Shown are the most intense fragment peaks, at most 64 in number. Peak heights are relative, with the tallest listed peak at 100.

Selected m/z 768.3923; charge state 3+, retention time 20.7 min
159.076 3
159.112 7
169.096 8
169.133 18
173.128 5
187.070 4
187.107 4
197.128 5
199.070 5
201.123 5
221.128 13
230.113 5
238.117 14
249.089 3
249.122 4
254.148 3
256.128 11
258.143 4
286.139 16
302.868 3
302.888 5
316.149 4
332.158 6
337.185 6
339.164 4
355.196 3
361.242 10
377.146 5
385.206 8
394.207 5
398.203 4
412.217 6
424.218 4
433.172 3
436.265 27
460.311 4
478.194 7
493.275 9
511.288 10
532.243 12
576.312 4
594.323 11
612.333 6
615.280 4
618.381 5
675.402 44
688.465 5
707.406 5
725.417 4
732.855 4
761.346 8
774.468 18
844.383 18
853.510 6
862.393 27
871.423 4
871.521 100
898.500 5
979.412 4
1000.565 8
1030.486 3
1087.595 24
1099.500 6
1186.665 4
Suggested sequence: ADVVM(+15.99)TQTPASVSEPVGGTVTIK
Conf.: 75%
Lower-ranked matches: none found
Observed mass: 2302.155 Da
Peak assignments:
ion	m/z
y9	871.521
y7	675.402
b8	862.393
y9++	436.265
y11	1087.595
y8	774.468
b8-H2O	844.383
internal-PV-CO	169.133
b3	286.139
internal-PAS-H2O	238.117
b5	532.243
internal-PAS	256.128
internal-PVGGTV	511.288
y3	361.242
b4	385.206
y10	1000.565
b7	761.346
internal-PA	169.096
internal-SV-CO	159.112
internal-M(+15.99)TQT	478.194
internal-PVGGT	412.217
b11-H2O	1099.500
y9-H2O	853.510
internal-PV	197.128
internal-M(+15.99)TQ	377.146
internal-TV	201.123
y6	618.381
internal-TQ	230.113
internal-TV-CO	173.128
b2	187.070
y12	1186.665
internal-VSE	316.149
internal-QTPA	398.203
internal-SV	187.107
y4	460.311
b6-H2O	615.280
a3	258.143
internal-PASV	355.196
internal-PVG	254.148
b10	1030.486
internal-M(+15.99)T	249.089
a2	159.076

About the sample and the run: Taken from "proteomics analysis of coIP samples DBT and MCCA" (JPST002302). Biological source: Mus musculus. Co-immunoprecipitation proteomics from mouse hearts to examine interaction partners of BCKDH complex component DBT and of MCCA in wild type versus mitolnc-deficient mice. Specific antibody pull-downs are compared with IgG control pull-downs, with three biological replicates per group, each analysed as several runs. The peptides result from digestion with trypsin. Instrument and fragmentation method: Q Exactive, HCD.